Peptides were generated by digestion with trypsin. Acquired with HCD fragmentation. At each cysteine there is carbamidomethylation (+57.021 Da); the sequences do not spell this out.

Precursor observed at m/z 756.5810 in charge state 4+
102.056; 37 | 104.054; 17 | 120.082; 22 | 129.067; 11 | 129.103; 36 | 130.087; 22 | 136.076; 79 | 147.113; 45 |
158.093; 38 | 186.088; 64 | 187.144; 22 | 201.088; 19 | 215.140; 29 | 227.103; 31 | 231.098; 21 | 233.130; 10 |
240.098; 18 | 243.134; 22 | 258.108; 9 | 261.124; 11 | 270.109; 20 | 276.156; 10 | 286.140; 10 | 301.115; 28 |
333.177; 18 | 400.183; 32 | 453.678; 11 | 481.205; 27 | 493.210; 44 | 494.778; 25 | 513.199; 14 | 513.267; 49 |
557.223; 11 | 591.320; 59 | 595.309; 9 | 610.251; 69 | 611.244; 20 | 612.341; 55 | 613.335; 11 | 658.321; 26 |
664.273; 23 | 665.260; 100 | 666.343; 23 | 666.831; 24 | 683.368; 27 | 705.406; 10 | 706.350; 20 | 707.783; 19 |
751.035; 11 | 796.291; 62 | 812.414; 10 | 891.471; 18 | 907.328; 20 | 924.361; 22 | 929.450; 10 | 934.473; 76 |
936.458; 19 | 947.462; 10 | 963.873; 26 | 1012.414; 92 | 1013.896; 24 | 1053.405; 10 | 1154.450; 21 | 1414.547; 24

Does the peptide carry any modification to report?
Yes, the following: deamidation on N24.

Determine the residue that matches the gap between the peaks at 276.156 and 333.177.
Gap 57.021: glycine (G), residue mass 57.021.

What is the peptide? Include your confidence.
NADVLVAESTPPGNDEPYTEQMGN(deam)CGEK (confident)

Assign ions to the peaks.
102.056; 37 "imm E" | 104.054; 17 "imm M" | 120.082; 22 "n/a" | 129.067; 11 "n/a" | 129.103; 36 "y1-H2O" | 130.087; 22 "y1-NH3" | 136.076; 79 "imm Y" | 147.113; 45 "y1" |
158.093; 38 "a2" | 186.088; 64 "b2" | 187.144; 22 "n/a" | 201.088; 19 "AE internal" | 215.140; 29 "n/a" | 227.103; 31 "EP internal" | 231.098; 21 "TE internal" | 233.130; 10 "PY-CO internal" |
240.098; 18 "EQ-H2O internal" | 243.134; 22 "n/a" | 258.108; 9 "EQ internal" | 261.124; 11 "PY internal" | 270.109; 20 "n/a" | 276.156; 10 "y2" | 286.140; 10 "ADV internal" | 301.115; 28 "b3" |
333.177; 18 "y3" | 400.183; 32 "b4" | 453.678; 11 "y8-H2O++" | 481.205; 27 "PPGND internal" | 493.210; 44 "y4" | 494.778; 25 "n/a" | 513.199; 14 "PGNDE internal" | 513.267; 49 "b5" |
557.223; 11 "n/a" | 591.320; 59 "n/a" | 595.309; 9 "b6-NH3" | 610.251; 69 "PPGNDE internal" | 611.244; 20 "n/a" | 612.341; 55 "b6" | 613.335; 11 "n/a" | 658.321; 26 "n/a" |
664.273; 23 "n/a" | 665.260; 100 "y6" | 666.343; 23 "b7-NH3" | 666.831; 24 "n/a" | 683.368; 27 "b7" | 705.406; 10 "n/a" | 706.350; 20 "n/a" | 707.783; 19 "y12++" |
751.035; 11 "n/a" | 796.291; 62 "y7" | 812.414; 10 "b8" | 891.471; 18 "n/a" | 907.328; 20 "y8-NH3" | 924.361; 22 "y8" | 929.450; 10 "n/a" | 934.473; 76 "n/a" |
936.458; 19 "n/a" | 947.462; 10 "n/a" | 963.873; 26 "y17++" | 1012.414; 92 "y18++" | 1013.896; 24 "n/a" | 1053.405; 10 "y9" | 1154.450; 21 "y10" | 1414.547; 24 "y12"

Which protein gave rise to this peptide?
Calcium-activated chloride channel regulator 1 (CLCA1, A8K7I4), residues 101 to 128.

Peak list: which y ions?
y1, y2, y3, y4, y6, y7, y8, y9, y10, y12, y17 and y18.